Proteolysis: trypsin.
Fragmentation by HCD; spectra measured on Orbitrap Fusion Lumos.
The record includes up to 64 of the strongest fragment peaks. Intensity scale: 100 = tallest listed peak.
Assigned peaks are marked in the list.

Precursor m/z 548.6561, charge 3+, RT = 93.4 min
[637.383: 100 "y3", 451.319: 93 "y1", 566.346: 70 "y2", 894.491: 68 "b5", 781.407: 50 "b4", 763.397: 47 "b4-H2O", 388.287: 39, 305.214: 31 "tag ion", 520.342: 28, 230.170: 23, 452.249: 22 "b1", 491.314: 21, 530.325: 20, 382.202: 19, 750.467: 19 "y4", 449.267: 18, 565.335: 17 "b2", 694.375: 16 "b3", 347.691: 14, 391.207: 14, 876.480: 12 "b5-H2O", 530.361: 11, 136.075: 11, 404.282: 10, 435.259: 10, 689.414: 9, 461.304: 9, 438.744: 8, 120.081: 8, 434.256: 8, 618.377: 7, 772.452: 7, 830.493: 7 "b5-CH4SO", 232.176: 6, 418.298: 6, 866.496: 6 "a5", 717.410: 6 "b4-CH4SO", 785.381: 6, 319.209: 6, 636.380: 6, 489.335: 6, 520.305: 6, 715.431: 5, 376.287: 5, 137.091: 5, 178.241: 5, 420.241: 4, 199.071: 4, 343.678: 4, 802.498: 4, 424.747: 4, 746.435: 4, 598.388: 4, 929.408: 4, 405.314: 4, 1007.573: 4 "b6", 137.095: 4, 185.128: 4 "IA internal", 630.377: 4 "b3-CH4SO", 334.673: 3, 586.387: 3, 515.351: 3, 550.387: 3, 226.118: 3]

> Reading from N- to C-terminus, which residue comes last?
K = lysine.

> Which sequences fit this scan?
#1 [TMTpro]-M[Oxidation]LESLIADK[TMTpro] (0.99)

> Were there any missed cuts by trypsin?
No site was missed.